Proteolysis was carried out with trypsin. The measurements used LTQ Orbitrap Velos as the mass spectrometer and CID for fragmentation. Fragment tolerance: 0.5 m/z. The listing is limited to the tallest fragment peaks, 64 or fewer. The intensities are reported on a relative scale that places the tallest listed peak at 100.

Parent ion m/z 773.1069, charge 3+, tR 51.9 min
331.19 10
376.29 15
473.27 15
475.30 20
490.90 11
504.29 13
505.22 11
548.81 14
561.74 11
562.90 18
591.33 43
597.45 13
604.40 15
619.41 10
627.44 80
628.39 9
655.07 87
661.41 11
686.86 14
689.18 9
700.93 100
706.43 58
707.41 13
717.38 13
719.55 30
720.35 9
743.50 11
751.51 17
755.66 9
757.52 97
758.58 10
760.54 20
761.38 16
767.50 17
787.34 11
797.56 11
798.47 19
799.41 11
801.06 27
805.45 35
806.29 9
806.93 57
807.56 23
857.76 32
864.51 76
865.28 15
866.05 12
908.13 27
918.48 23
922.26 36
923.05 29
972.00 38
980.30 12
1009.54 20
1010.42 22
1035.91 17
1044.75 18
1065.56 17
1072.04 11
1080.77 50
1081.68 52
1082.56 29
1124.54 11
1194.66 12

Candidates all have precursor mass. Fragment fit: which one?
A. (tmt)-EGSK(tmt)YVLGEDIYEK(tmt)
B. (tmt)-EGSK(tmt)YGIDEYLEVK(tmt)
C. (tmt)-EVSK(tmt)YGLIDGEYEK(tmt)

Result: B, (tmt)-EGSK(tmt)YGIDEYLEVK(tmt). The b and y ions that match come to 7 for A, 19 for B and 9 for C.

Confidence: very strong, 99%
Annotated peaks:
y(1) 376.29
y(2) 475.30
y(3) 604.40
y(4) 717.38
y(6) 1009.54
y(7) 1124.54
y(7)++ 562.90
y(8)++ 619.41
y(11)++ 908.13
y(13)++ 980.30
b(6) 1080.77
b(7)++ 597.45
b(8)++ 655.07
b(9)++ 719.55
b(10)++ 801.06
b(11)++ 857.76
b(12)++ 922.26
b(13)++ 972.00
a(1) 331.19